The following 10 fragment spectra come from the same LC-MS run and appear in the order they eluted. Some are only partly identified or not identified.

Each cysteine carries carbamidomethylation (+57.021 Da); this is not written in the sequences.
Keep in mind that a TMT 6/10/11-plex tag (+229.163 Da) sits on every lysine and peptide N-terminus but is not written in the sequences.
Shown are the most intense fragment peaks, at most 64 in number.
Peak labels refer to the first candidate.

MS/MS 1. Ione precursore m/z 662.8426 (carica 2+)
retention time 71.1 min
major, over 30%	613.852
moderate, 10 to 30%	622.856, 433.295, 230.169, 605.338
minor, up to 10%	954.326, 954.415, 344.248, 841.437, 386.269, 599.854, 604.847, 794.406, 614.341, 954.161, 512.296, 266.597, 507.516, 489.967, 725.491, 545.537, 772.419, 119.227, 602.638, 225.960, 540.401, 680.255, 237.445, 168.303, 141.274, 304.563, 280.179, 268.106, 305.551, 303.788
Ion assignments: [(433.295, "y2+ +GK"), (772.419, "y5+ +HSD"), (386.269, "b1+ +R"), (841.437, "y6-H3PO4+"), (794.406, "b5-H3PO4+"), (613.852, "prec-H3PO4++"), (230.169, "intact tag")]
Interpretation: RS[Phospho]HSDGK
Chance of being right: 0.75
Lower-ranked matches: RSHS[Phospho]DGK (0.15)
Positional isomers that this scan does not fully resolve.
Organism: Chlamydomonas reinhardtii

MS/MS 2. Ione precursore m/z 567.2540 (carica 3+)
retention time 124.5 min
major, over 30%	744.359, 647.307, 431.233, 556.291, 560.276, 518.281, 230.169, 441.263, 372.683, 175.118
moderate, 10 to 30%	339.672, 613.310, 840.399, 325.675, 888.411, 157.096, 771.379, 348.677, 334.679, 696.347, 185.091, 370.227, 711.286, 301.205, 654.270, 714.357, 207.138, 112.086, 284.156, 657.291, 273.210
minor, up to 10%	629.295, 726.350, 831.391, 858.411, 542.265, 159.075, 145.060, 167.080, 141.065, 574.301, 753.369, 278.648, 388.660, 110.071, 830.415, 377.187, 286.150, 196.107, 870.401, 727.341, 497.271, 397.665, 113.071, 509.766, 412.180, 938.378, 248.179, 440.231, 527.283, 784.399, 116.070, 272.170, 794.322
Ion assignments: [(175.118, "y1+ +R"), (431.233, "y4+ +GAQ"), (560.276, "y5+ +E"), (647.307, "y6+ +S"), (744.359, "y7+ +P"), (372.683, "y7++"), (831.391, "y8+ +S"), (888.411, "y9+ +G"), (301.205, "b1+ +A"), (654.270, "b4+ +S[Phospho]AD"), (711.286, "b5+ +G"), (286.150, "y2-NH3+"), (542.265, "y5-H2O+"), (629.295, "y6-H2O+"), (726.350, "y7-H2O+"), (870.401, "y9-H2O+"), (370.227, "b2-H3PO4+"), (441.263, "b3-H3PO4+"), (556.291, "b4-H3PO4+"), (613.310, "b5-H3PO4+"), (714.357, "b6-H3PO4+"), (794.322, "b6-H2O+"), (771.379, "b7-H3PO4+"), (858.411, "b8-H3PO4+"), (938.378, "b8-H2O+"), (273.210, "a1+"), (141.065, "int. GT-H2O"), (145.060, "int. GS"), (157.096, "int. SP-CO"), (159.075, "int. GT"), (167.080, "int. SP-H2O"), (185.091, "int. SP"), (112.086, "Imm-R-NH3"), (230.169, "intact tag")]
Interpretation: AS[Phospho]ADGTGSPSEGAQR
Chance of being right: 0.99
Calculated monoisotopic mass: 1698.7413 Da
Organism: Chlamydomonas reinhardtii

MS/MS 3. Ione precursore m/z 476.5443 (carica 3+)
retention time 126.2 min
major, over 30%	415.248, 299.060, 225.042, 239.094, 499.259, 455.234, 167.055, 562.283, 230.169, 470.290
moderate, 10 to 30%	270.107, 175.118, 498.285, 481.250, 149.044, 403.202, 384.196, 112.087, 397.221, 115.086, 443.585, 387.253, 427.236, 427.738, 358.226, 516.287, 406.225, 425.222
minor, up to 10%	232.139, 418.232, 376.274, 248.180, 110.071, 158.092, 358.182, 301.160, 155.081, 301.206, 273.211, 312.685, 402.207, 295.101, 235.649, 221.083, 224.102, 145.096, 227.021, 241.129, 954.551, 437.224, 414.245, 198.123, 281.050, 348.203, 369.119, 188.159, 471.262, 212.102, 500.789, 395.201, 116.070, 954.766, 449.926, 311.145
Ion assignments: [(175.118, "y1+ +R"), (232.139, "y2+ +G"), (301.206, "b1+ +A"), (358.226, "b2+ +G"), (415.248, "b3+ +G"), (562.283, "b4+ +M[Oxidation]"), (158.092, "y1-NH3+"), (301.160, "y3-H3PO4+"), (402.207, "y4-H3PO4+"), (499.259, "y5-H3PO4+"), (498.285, "b4-CH4SO+"), (273.211, "a1+"), (387.253, "a3+"), (270.107, "int. PGD"), (112.087, "Imm-R-NH3"), (230.169, "intact tag")]
Interpretation: AGGM[Oxidation]PGDPTS[Phospho]GR
Chance of being right: 0.70
Lower-ranked matches: AGGM[Oxidation]PGDPT[Phospho]SGR (0.25)
Positional isomers that this scan does not fully resolve.
Organism: Chlamydomonas reinhardtii

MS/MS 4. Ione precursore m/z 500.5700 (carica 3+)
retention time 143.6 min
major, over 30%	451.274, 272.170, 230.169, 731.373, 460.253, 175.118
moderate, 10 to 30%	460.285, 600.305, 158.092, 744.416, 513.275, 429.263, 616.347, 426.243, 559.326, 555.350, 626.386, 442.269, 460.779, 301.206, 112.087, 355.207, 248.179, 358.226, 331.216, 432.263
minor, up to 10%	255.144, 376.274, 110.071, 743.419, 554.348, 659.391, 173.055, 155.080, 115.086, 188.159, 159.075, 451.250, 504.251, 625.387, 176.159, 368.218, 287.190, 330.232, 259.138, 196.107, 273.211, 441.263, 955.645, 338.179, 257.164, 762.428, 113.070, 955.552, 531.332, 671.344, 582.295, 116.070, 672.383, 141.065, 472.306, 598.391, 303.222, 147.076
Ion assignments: [(175.118, "y1+ +R"), (272.170, "y2+ +P"), (331.216, "b1+ +T"), (460.253, "b2+ +E"), (559.326, "b3+ +V"), (616.347, "b4+ +G"), (731.373, "b5+ +D"), (158.092, "y1-NH3+"), (255.144, "y2-NH3+"), (355.207, "y3-H3PO4+"), (426.243, "y4-H3PO4+"), (513.275, "y5-H3PO4+"), (600.305, "y6-H3PO4+"), (671.344, "y7-H3PO4+"), (303.222, "a1+"), (432.263, "a2+"), (531.332, "a3+"), (141.065, "int. AS-H2O"), (159.075, "int. AS"), (173.055, "int. GD"), (112.087, "Imm-R-NH3"), (230.169, "intact tag")]
Interpretation: TEVGDASSAT[Phospho]PR
Chance of being right: 0.99
Calculated monoisotopic mass: 1498.6868 Da
Organism: Chlamydomonas reinhardtii

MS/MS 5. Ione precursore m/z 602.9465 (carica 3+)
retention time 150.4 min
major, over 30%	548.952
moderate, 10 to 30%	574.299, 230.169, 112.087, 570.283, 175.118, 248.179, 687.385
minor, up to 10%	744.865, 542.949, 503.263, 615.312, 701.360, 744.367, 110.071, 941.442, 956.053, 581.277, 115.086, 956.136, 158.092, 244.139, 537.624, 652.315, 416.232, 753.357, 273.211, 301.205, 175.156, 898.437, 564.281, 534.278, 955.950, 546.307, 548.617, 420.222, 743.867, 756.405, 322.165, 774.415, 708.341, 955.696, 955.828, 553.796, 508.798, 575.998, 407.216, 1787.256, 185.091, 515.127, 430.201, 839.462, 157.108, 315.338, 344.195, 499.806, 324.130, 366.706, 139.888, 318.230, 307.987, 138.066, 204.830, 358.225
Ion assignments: [(175.118, "y1+ +R"), (301.205, "b1+ +A"), (416.232, "b2+ +D"), (503.263, "b3+ +S"), (574.299, "b4+ +A"), (687.385, "b5+ +L"), (774.415, "b6+ +S"), (157.108, "y1-H2O+"), (158.092, "y1-NH3+"), (244.139, "y2-H3PO4+"), (756.405, "b6-H2O+"), (273.211, "a1+"), (546.307, "a4+"), (570.283, "prec-H3PO4+++"), (112.087, "Imm-R-NH3"), (230.169, "intact tag")]
Interpretation: ADSALSTTAM[Oxidation]RDS[Phospho]R
Chance of being right: 0.90
Calculated monoisotopic mass: 1805.8182 Da
Organism: Chlamydomonas reinhardtii

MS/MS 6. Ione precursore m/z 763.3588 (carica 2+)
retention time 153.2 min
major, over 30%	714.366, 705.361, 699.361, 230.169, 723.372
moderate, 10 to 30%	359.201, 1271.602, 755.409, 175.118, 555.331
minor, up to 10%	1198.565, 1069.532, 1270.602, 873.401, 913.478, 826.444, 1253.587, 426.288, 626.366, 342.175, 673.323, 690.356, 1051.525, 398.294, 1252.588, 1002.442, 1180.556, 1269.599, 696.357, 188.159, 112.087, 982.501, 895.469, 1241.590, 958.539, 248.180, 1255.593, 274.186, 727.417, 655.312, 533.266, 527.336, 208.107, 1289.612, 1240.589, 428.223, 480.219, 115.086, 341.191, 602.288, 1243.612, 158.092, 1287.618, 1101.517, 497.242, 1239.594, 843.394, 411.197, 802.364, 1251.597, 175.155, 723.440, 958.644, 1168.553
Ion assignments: [(175.118, "y1+ +R"), (359.201, "y3+ +PS"), (426.288, "b2+ +PV"), (555.331, "b3+ +E"), (626.366, "b4+ +A"), (755.409, "b5+ +E"), (826.444, "b6+ +A"), (913.478, "b7+ +S"), (158.092, "y1-NH3+"), (341.191, "y3-H2O+"), (342.175, "y3-NH3+"), (428.223, "y4-H3PO4+"), (602.288, "y6-H3PO4+"), (673.323, "y7-H3PO4+"), (802.364, "y8-H3PO4+"), (873.401, "y9-H3PO4+"), (1002.442, "y10-H3PO4+"), (1101.517, "y11-H3PO4+"), (895.469, "b7-H2O+"), (982.501, "b8-H2O+"), (1069.532, "b9-H3PO4+"), (398.294, "a2+"), (527.336, "a3+"), (727.417, "a5+"), (714.366, "prec-H3PO4++"), (112.087, "Imm-R-NH3"), (230.169, "intact tag")]
Interpretation: PVEAEASSS[Phospho]PSR
Chance of being right: 0.90
Calculated monoisotopic mass: 1524.7024 Da
Organism: Chlamydomonas reinhardtii

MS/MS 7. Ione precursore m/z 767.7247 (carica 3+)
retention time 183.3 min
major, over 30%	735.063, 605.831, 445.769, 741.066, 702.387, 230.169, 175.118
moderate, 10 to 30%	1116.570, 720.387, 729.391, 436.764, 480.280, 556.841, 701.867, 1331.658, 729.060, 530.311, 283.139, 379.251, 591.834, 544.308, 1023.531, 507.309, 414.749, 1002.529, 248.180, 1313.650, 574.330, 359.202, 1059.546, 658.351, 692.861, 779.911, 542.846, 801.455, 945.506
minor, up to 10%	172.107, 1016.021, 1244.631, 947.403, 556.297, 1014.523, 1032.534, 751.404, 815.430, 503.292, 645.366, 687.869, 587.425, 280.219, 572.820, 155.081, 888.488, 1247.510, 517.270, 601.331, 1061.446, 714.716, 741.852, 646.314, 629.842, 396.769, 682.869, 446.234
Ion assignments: [(175.118, "y1+ +R"), (503.292, "y5+"), (574.330, "y6+ +A"), (645.366, "y7+ +A"), (702.387, "y8+ +G"), (801.455, "y9+ +V"), (888.488, "y10+ +S"), (945.506, "y11+ +G"), (1002.529, "y12+ +G"), (1059.546, "y13+ +G"), (1116.570, "y14+ +G"), (1244.631, "y15+ +Q"), (1331.658, "y16+ +S"), (587.425, "b1+ +K"), (1313.650, "y16-H2O+"), (379.251, "b3-H3PO4++"), (436.764, "b4-H3PO4++"), (480.280, "b5-H3PO4++"), (544.308, "b6-H3PO4++"), (572.820, "b7-H3PO4++"), (601.331, "b8-H3PO4++"), (629.842, "b9-H3PO4++"), (658.351, "b10-H3PO4++"), (701.867, "b11-H3PO4++"), (741.852, "b11-H2O++"), (751.404, "b12-H3PO4++"), (779.911, "b13-H3PO4++"), (815.430, "b14-H3PO4++"), (735.063, "prec-H3PO4+++"), (230.169, "intact tag")]
Interpretation: KTS[Phospho]DSQGGGGSVGAAGASLR
Chance of being right: 0.70
Lower-ranked matches: KT[Phospho]SDSQGGGGSVGAAGASLR (0.15); KTSDS[Phospho]QGGGGSVGAAGASLR (0.15)
Positional isomers that this scan does not fully resolve.
Organism: Chlamydomonas reinhardtii

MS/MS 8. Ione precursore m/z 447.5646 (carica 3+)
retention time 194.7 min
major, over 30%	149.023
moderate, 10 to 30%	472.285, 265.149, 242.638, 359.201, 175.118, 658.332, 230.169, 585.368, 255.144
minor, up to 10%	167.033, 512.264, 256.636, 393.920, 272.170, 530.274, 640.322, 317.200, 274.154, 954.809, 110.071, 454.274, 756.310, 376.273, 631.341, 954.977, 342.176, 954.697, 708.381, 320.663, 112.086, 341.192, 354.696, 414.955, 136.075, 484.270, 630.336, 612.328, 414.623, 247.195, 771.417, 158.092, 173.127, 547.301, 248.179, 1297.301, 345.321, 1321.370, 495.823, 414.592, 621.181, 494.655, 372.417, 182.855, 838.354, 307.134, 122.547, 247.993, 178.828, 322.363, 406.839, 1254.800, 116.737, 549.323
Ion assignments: [(175.118, "y1+ +R"), (272.170, "y2+ +P"), (359.201, "y3+ +S"), (472.285, "y4+ +L"), (585.368, "y5+ +L"), (317.200, "b1+ +S"), (756.310, "b5+"), (158.092, "y1-NH3+"), (255.144, "y2-NH3+"), (341.192, "y3-H2O+"), (342.176, "y3-NH3+"), (454.274, "y4-H2O+"), (530.274, "b4-H3PO4+"), (658.332, "b5-H3PO4+"), (771.417, "b6-H3PO4+"), (112.086, "Imm-R-NH3"), (230.169, "intact tag")]
Interpretation: SSS[Phospho]GQLLSPR
Chance of being right: 0.60
Lower-ranked matches: SS[Phospho]SGQLLSPR (0.40)
Positional isomers that this scan does not fully resolve.
Organism: Chlamydomonas reinhardtii

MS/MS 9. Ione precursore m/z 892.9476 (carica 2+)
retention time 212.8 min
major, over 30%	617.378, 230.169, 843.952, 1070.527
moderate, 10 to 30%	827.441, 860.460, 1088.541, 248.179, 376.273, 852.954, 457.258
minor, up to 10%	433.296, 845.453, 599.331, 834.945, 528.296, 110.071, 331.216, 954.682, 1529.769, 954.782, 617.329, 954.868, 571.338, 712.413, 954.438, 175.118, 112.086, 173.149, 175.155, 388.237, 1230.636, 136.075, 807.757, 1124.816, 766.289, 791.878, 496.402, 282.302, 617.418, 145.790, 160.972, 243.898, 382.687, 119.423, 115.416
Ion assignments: [(376.273, "y1+ +K"), (433.296, "y2+ +G"), (617.378, "y4+ +PS"), (860.460, "y7+ +GAD"), (1230.636, "y11+"), (331.216, "b1+ +T"), (388.237, "b2+ +G"), (457.258, "b3-H3PO4+"), (528.296, "b4-H3PO4+"), (599.331, "b5-H3PO4+"), (712.413, "b6-H3PO4+"), (827.441, "b7-H3PO4+"), (1070.527, "b10-H3PO4+"), (843.952, "prec-H3PO4++"), (230.169, "intact tag")]
Interpretation: TGS[Phospho]AALDGADPSGK
Chance of being right: 0.99
Calculated monoisotopic mass: 1783.8759 Da
Organism: Chlamydomonas reinhardtii

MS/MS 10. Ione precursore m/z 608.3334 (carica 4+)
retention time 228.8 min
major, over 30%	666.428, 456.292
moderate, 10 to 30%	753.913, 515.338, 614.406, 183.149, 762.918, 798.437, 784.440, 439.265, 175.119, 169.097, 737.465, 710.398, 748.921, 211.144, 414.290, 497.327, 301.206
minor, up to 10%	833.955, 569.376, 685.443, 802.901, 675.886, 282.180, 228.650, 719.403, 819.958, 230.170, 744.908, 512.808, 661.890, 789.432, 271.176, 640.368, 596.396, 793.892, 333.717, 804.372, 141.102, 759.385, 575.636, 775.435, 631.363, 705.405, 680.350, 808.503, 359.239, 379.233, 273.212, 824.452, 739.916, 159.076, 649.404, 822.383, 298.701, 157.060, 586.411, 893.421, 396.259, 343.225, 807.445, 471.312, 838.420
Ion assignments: [(175.119, "y1+ +R"), (359.239, "y3+ +AI"), (456.292, "y4+ +P"), (228.650, "y4++"), (569.376, "y5+ +L"), (666.428, "y6+ +P"), (333.717, "y6++"), (737.465, "y7+ +A"), (808.503, "y8+ +A"), (301.206, "b1+ +A"), (414.290, "b2+ +L"), (515.338, "b3+ +T"), (614.406, "b4+ +V"), (685.443, "b5+ +A"), (271.176, "y2-NH3+"), (439.265, "y4-NH3+"), (649.404, "y6-NH3+"), (824.452, "y18-H3PO4++"), (497.327, "b3-H2O+"), (596.396, "b4-H2O+"), (512.808, "b9-H3PO4++"), (640.368, "b12-H3PO4++"), (680.350, "b12-H2O++"), (675.886, "b13-H3PO4++"), (719.403, "b14-H3PO4++"), (759.385, "b14-H2O++"), (762.918, "b15-H3PO4++"), (802.901, "b15-H2O++"), (798.437, "b16-H3PO4++"), (838.420, "b16-H2O++"), (833.955, "b17-H3PO4++"), (273.212, "a1+"), (586.411, "a4+"), (141.102, "int. AP-CO"), (159.076, "int. GT"), (169.097, "int. AP"), (183.149, "int. PL-CO"), (211.144, "int. PL"), (282.180, "int. APL"), (379.233, "int. APLP"), (230.170, "intact tag")]
Interpretation: ALTVAGGS[Phospho]RPGTASSAAPLPAIR
Chance of being right: 0.90
Lower-ranked matches: ALTVAGGSRPGT[Phospho]ASSAAPLPAIR (0.10)
Positional isomers that this scan does not fully resolve.
Calculated monoisotopic mass: 2429.2995 Da
Organism: Chlamydomonas reinhardtii

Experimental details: Derived from Chlamydomonas reinhardtii. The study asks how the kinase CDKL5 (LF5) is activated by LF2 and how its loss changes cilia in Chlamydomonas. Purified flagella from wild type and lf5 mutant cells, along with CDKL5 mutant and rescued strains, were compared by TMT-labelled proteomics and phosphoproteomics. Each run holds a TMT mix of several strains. Conditions of this sample: method: TMT 6-plex, Q Exactive Plus. Digestion: trypsin. These are HCD spectra.